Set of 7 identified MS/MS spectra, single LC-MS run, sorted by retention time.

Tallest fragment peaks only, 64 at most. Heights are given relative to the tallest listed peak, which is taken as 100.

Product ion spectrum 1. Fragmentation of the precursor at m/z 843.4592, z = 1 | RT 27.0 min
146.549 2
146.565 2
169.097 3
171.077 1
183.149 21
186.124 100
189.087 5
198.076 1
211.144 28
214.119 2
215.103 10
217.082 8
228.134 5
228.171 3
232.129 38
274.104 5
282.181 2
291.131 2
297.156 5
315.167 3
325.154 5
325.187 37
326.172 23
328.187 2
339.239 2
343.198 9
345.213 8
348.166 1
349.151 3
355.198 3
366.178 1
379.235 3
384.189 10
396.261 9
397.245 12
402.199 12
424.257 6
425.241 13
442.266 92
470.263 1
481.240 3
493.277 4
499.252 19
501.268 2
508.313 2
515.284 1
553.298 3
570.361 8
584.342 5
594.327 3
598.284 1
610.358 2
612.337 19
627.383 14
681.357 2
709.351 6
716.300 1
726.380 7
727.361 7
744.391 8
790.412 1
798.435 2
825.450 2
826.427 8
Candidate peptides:
* SEGKPLNV (very strong, 99%)
Share of listed intensity explained: 80%
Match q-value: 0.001
Fragment matches: PL-CO internal (183.15), GK internal (186.12), a2 (189.09), PL internal (211.14), y2-H2O (214.12), b2 (217.08), LN internal (228.13), y2 (232.13), b3 (274.10), EGK-H2O internal (297.16), EGK internal (315.17), PLN internal (325.19), KPL internal (339.24), y3 (345.21), b4-H2O (384.19), GKPL internal (396.26), b4 (402.20), y4-H2O (424.26), y4-NH3 (425.24), y4 (442.27), b5-H2O (481.24), b5 (499.25), y5 (570.36), a6 (584.34), b6-H2O (594.33), y6-NH3 (610.36), b6 (612.34), y6 (627.38), b7-NH3 (709.35), b7 (726.38), p-H2O (825.45), p-NH3 (826.43)

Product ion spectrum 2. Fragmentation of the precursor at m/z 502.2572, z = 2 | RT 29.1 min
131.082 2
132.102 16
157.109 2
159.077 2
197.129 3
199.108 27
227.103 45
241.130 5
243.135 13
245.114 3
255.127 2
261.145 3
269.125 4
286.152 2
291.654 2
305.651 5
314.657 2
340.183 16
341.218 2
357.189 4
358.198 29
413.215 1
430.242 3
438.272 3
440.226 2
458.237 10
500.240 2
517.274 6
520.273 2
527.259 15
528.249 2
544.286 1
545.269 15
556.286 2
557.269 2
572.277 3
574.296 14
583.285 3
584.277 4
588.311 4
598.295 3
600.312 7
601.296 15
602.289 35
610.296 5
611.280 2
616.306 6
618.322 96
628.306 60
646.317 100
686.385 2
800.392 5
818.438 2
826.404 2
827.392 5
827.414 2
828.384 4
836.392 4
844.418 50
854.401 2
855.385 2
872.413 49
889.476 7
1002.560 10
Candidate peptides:
* REATSTPEI (very strong, 99%)
Share of listed intensity explained: 75%
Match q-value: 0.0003
Fragment matches: y1 (132.10), TP internal (199.11), PE internal (227.10), y2-H2O (243.14), y2 (261.15), b2-NH3 (269.13), b2 (286.15), b6-H2O++ (314.66), y3-H2O (340.18), b3 (357.19), y3 (358.20), a4 (430.24), b4-H2O (440.23), b4 (458.24), a5 (517.27), b5-H2O (527.26), b5 (545.27), a6 (618.32), b6-H2O (628.31), b6 (646.32), a8 (844.42), b8-H2O (854.40), b8-NH3 (855.39), b8 (872.41)

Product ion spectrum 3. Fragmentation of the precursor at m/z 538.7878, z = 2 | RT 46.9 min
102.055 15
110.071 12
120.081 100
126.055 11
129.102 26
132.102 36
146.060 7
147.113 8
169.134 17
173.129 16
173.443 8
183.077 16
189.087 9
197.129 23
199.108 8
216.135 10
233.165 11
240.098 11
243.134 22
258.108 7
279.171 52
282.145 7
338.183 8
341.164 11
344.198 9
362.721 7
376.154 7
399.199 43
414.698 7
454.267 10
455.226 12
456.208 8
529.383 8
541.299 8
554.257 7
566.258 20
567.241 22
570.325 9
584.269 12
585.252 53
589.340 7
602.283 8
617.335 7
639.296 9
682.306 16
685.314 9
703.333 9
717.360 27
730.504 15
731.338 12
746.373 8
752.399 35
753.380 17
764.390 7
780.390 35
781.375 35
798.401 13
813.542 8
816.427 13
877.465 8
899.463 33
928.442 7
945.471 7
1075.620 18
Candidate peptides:
* QESKEPVFI (very strong, 99%)
Share of listed intensity explained: 43%
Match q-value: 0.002
Fragment matches: imm. E (102.06), imm. F (120.08), y1 (132.10), b2-H2O (240.10), b2 (258.11), y2 (279.17), b6-H2O++ (341.16), PVF internal (344.20), KEPV internal (454.27), b4-H2O (455.23), b4-NH3 (456.21), b5-H2O (584.27), b5-NH3 (585.25), b5 (602.28), b6-NH3 (682.31), b7-H2O (780.39), b7-NH3 (781.38), b7 (798.40), b8-NH3 (928.44), b8 (945.47)
Probable second peptide in the scan: AQIKEM(+15.99)VEL (2+, m/z 538.79): b5 (570.33), b6 (717.36), y6 (764.39), b7 (816.43), y7 (877.47)

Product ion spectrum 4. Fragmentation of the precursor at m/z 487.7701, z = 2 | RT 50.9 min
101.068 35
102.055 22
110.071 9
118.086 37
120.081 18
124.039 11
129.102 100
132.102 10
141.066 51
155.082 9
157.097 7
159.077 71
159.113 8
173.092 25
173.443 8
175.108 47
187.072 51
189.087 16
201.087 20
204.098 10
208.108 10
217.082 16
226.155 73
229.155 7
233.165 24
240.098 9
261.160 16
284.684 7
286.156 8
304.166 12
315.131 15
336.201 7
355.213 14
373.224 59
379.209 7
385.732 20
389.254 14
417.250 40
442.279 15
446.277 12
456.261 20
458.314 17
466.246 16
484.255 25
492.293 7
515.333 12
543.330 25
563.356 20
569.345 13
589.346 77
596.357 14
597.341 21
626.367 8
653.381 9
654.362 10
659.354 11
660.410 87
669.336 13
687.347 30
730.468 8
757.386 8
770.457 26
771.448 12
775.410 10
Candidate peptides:
* GEQPKFLGV (very strong, 99%)
Share of listed intensity explained: 41%
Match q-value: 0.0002
Fragment matches: imm. E (102.06), y1 (118.09), imm. F (120.08), y2-H2O (157.10), a2 (159.08), y2 (175.11), b2 (187.07), b3 (315.13), PKF internal (373.22), KFL internal (389.25), y4-H2O (417.25), KFLG internal (446.28), PKFLG internal (543.33), y5 (563.36), a6 (659.35), y6 (660.41), b6-H2O (669.34), b6 (687.35), y7-NH3 (771.45)
Probable second peptide in the scan: AEADPLGRF (2+, m/z 488.25): b2 (201.09), y3 (379.21), y4 (492.29), y5 (589.35), y7 (775.41)

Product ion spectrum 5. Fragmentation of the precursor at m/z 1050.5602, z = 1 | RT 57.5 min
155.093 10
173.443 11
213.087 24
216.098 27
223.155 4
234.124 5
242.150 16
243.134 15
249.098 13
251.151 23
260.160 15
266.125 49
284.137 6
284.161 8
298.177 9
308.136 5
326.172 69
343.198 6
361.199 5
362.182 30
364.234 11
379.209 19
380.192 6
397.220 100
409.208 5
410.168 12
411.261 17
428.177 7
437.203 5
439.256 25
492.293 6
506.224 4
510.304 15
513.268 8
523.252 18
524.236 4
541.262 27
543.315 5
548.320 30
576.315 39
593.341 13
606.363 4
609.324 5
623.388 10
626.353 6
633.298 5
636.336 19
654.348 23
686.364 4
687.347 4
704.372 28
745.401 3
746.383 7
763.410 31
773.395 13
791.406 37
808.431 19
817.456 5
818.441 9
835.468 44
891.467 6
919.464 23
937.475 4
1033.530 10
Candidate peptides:
* SQPDLLHQL (very strong, 99%)
Share of listed intensity explained: 75%
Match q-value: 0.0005
Fragment matches: PD internal (213.09), b2 (216.10), LH-CO internal (223.16), y2-H2O (242.15), LH internal (251.15), y2 (260.16), HQ internal (266.13), PDL internal (326.17), LLH internal (364.23), y3-H2O (379.21), y3 (397.22), b4-H2O (410.17), b4 (428.18), PDLL internal (439.26), y4-H2O (492.29), y4 (510.30), a5 (513.27), b5-H2O (523.25), b5-NH3 (524.24), b5 (541.26), PDLLH internal (576.32), y5-NH3 (606.36), y5 (623.39), a6 (626.35), b6-H2O (636.34), b6 (654.35), PDLLHQ internal (704.37), a7 (763.41), b7-H2O (773.40), b7 (791.41), y7-H2O (817.46), y7-NH3 (818.44), y7 (835.47), a8 (891.47), b8 (919.46), p-NH3 (1033.53)

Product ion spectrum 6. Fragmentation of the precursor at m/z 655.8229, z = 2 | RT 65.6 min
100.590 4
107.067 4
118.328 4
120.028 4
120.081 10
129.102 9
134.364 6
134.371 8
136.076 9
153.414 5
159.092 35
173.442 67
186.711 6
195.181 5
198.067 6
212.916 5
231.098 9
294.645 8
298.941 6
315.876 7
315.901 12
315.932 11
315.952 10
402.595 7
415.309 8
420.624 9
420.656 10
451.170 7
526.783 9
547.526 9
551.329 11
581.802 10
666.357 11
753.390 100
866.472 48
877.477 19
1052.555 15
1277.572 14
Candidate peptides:
* EEWISDKTRF (very strong, 99%)
Share of listed intensity explained: 47%
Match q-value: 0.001
Fragment matches: imm. F (120.08), imm. W (159.09), a2 (231.10), y8++ (526.78), y4 (551.33), y5 (666.36), y6 (753.39), y7 (866.47), y8 (1052.56)

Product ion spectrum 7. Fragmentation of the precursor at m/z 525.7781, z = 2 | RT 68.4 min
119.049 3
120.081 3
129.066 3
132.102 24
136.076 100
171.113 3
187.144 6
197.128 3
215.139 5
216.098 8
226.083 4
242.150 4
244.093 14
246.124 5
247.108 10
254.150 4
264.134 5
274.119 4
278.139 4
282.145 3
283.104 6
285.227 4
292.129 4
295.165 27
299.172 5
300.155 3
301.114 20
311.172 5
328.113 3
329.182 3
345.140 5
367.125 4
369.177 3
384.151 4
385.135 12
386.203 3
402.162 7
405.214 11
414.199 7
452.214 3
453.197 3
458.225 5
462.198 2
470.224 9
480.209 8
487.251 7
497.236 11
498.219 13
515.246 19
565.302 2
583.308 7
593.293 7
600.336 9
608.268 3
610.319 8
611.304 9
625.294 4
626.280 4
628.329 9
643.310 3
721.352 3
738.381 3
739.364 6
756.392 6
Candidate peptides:
* LTNEGIQYL (very strong, 99%)
Share of listed intensity explained: 75%
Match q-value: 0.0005
Fragment matches: y1 (132.10), imm. Y (136.08), GI internal (171.11), a2 (187.14), b2-H2O (197.13), b2 (215.14), TN internal (216.10), NE-H2O internal (226.08), IQ internal (242.15), NE internal (244.09), QY-CO internal (264.13), EGI-H2O internal (282.15), NEG-H2O internal (283.10), QY internal (292.13), y2 (295.17), GIQ internal (299.17), EGI internal (300.16), NEG internal (301.11), b3-H2O (311.17), b3 (329.18), TNE internal (345.14), TNEG internal (402.16), y3-H2O (405.21), NEGI internal (414.20), b4 (458.23), a5 (487.25), b5-H2O (497.24), b5-NH3 (498.22), b5 (515.25), a6 (600.34), b6-H2O (610.32), b6-NH3 (611.30), b6 (628.33), b7-H2O (738.38), b7-NH3 (739.36), b7 (756.39)

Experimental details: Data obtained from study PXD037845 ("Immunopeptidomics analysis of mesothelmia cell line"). Derived from Homo sapiens. Cryomilled cells lysed in IGEPAL buffer; HLA-I complexes captured with W6/32 antibody, eluted with 10% acetic acid, RP-HPLC fractionated into 48 fractions concatenated to 10; nanoLC C18 Orbitrap Fusion DDA, HCD, no enzyme. Enzyme field: none; sample not digested. Instrument of acquisition: Orbitrap Fusion.